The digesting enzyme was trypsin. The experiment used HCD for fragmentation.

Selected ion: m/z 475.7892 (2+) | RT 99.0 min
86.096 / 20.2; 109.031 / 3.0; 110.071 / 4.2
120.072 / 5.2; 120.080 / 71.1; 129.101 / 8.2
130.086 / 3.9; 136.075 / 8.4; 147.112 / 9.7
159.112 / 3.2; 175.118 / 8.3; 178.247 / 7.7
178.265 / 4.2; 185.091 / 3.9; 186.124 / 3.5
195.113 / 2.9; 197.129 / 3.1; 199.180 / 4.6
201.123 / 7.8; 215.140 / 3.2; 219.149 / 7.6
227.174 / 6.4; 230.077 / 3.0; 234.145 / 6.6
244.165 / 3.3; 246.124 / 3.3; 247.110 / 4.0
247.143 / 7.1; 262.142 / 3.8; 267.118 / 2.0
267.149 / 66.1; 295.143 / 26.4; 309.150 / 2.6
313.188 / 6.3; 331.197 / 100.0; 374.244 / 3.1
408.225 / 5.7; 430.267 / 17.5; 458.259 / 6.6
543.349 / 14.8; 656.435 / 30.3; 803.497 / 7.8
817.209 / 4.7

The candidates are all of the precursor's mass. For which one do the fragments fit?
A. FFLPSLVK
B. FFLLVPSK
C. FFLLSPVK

B, FFLLVPSK. Count of matched b and y ions: 6 for A, 9 for B and 7 for C.

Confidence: 0.99
Labelled peaks: 86.096 (L/I immonium); 120.080 (F immonium); 129.101 (y1-18); 130.086 (y1-17); 147.112 (y1); 185.091 (int. PS); 197.129 (int. VP); 199.180 (int. LL-28); 227.174 (int. LL); 234.145 (y2); 267.149 (a2); 295.143 (b2); 313.188 (y3-18); 331.197 (y3); 374.244 (int. FLL); 408.225 (b3); 430.267 (y4); 543.349 (y5); 656.435 (y6); 803.497 (y7)